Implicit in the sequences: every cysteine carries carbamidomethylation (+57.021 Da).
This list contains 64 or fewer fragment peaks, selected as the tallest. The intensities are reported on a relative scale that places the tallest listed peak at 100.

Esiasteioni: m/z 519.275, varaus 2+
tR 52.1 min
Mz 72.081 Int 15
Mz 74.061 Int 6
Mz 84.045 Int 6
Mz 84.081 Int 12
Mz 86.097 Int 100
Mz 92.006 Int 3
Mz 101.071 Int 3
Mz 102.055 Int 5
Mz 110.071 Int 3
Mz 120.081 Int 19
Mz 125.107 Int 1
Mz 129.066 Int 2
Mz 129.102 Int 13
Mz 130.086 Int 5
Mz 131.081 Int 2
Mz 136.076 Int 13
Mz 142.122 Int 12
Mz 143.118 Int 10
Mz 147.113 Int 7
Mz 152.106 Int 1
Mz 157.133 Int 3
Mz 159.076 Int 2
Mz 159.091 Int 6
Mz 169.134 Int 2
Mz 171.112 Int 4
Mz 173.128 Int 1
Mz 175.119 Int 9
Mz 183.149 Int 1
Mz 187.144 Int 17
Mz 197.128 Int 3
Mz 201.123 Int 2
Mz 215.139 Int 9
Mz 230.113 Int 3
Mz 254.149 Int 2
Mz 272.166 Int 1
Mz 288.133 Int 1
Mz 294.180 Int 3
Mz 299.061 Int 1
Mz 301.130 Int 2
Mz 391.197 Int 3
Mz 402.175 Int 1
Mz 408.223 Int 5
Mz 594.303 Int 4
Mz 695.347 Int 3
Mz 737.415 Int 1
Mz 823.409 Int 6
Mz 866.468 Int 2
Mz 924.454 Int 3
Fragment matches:
y1	147.113
y2	294.180
y3	408.223
y4	594.303
y5	695.347
y7	823.409
y8	924.454
b2	215.139
b3	272.166
y1-H2O	129.102
y1-NH3	130.086
y3-NH3	391.197
b2-H2O	197.128
b3-H2O	254.149
a2	187.144
int(GA-CO)	101.071
int(GA)	129.066
int(TG-CO)	131.081
int(TG)	159.076
int(TGA)	230.113
int(TW)	288.133
int(WN)	301.130
int(TWN)	402.175
imm T	74.061
imm K-NH3	84.081
imm L/I	86.097
imm F	120.081
imm W	159.091
Ranked matches: {"ITGATWNFK": "99%"}
Mods: none | Monoisotopic mass: 1036.5342 Da | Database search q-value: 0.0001 | Protein: Pyruvate carboxylase (PANT1444_LOCUS3709, A0A7S0HFK9) | Observed mass: 1036.535 Da | Order not fixed by the main ion series: none

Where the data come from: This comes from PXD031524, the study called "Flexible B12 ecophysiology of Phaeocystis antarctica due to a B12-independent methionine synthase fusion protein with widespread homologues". The biological material was derived from Phaeocystis antarctica. Proteolysis was carried out with trypsin. Instrument of acquisition: Q Exactive.